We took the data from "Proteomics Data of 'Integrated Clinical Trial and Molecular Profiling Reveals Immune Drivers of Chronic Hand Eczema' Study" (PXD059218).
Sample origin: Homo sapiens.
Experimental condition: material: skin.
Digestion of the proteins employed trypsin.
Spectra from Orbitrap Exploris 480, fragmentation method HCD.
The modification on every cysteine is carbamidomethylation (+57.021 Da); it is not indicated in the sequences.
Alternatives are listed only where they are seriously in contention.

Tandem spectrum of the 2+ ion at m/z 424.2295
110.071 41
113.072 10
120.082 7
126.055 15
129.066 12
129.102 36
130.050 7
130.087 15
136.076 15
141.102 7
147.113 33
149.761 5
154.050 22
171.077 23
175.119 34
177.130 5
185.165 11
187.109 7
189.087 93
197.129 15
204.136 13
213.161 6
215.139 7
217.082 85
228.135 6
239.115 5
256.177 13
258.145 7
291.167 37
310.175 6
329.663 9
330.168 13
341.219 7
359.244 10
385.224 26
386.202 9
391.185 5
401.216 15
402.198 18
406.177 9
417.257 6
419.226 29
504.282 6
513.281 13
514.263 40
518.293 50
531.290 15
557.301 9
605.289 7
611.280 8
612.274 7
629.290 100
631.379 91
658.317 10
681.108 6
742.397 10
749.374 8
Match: SELVQSGK, 99%
Modifications: none; Intensity explained: 50%; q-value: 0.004; Cleavage: one end was not made by the enzyme; Residues the ladder does not order: S1-E2
Matched peaks:
* 129.102 = y1-H2O
* 130.087 = y1-NH3
* 147.113 = y1
* 185.165 = internal LV-CO
* 187.109 = y2-NH3
* 189.087 = a2
* 204.136 = y2
* 213.161 = internal LV
* 217.082 = b2
* 228.135 = internal VQ
* 291.167 = y3
* 330.168 = b3
* 341.219 = internal LVQ
* 401.216 = y4-H2O
* 402.198 = y4-NH3
* 419.226 = y4
* 518.293 = y5
* 631.379 = y6